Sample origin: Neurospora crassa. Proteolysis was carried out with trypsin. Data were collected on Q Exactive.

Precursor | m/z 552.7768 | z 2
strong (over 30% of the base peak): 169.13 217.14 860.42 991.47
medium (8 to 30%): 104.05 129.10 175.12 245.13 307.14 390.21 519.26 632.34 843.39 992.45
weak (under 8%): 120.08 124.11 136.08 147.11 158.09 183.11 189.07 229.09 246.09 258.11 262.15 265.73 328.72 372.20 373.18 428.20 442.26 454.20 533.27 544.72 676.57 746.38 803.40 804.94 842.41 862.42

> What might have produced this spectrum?
IMGGNLEQSR
Match probability: 99%

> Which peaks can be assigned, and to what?
| m/z | ion |
|---|---|
| 104.05 | immonium M |
| 158.09 | y1-NH3 |
| 175.12 | y1 |
| 189.07 | internal-MG |
| 217.14 | a2 |
| 229.09 | internal-GGN |
| 245.13 | b2 |
| 246.09 | internal-MGG |
| 258.11 | internal-EQ |
| 262.15 | y2 |
| 372.20 | y3-H2O |
| 373.18 | y3-NH3 |
| 390.21 | y3 |
| 519.26 | y4 |
| 632.34 | y5 |
| 746.38 | y6 |
| 803.40 | y7 |
| 842.41 | y8-H2O |
| 843.39 | b8 |
| 860.42 | y8 |
| 991.47 | y9 |

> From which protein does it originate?
T-complex protein 1 subunit theta (NCU07567, Q7S1Y6), residues 207 to 216.

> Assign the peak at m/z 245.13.
m/z 245.13 is b2: the first 2 residues (IM), charge 1+.

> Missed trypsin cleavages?
No.

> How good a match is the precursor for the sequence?
The expected m/z is 552.7769, making the error -0.3 ppm.